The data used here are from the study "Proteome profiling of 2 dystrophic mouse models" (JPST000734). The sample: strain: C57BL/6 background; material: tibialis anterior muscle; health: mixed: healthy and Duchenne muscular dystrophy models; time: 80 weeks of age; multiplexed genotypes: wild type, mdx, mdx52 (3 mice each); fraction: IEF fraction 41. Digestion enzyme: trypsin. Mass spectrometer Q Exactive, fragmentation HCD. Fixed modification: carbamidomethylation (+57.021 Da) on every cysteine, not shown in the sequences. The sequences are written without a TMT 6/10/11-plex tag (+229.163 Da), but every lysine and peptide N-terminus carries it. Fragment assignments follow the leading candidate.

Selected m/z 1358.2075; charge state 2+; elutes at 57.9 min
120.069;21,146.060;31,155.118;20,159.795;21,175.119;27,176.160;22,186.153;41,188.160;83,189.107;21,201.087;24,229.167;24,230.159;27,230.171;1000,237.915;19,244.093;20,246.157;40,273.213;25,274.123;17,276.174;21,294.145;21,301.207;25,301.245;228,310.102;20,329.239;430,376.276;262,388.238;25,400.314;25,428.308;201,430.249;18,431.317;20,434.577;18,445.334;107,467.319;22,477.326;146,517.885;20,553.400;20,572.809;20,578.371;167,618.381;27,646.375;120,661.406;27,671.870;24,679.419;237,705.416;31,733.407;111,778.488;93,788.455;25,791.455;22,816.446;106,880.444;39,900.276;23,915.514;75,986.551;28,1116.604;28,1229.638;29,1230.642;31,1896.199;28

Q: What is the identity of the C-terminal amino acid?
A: It is lysine (K).

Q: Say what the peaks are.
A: internal-AE = 201.087, whole tag = 230.171, internal-EN = 244.093, internal-CI = 274.123, a1 = 301.245, b1 = 329.239, y1 = 376.276, a2 = 400.314, b2 = 428.308, y2 = 477.326, y3 = 578.371, a3 = 618.381, b3 = 646.375, y4-H2O = 661.406, y4 = 679.419, a4 = 705.416, b4 = 733.407, y5 = 778.488, b5-CH4SO = 816.446, b5 = 880.444, b6-CH4SO = 915.514, b7-CH4SO = 986.551, b9-CH4SO = 1229.638, b9-CH4SO+i = 1230.642

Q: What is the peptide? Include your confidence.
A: VVW[+31.9898]SM[+15.9949]VAENLEECIVTTTK [high]

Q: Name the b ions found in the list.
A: b1, b2, b3, b4 and b5.

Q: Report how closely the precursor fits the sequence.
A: The mass error is +3.4 ppm, as the calculated m/z is 1358.2029.

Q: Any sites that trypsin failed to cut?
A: No.

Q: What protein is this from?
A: Titin (Ttn, A2ASS6), residues 28800 to 28818.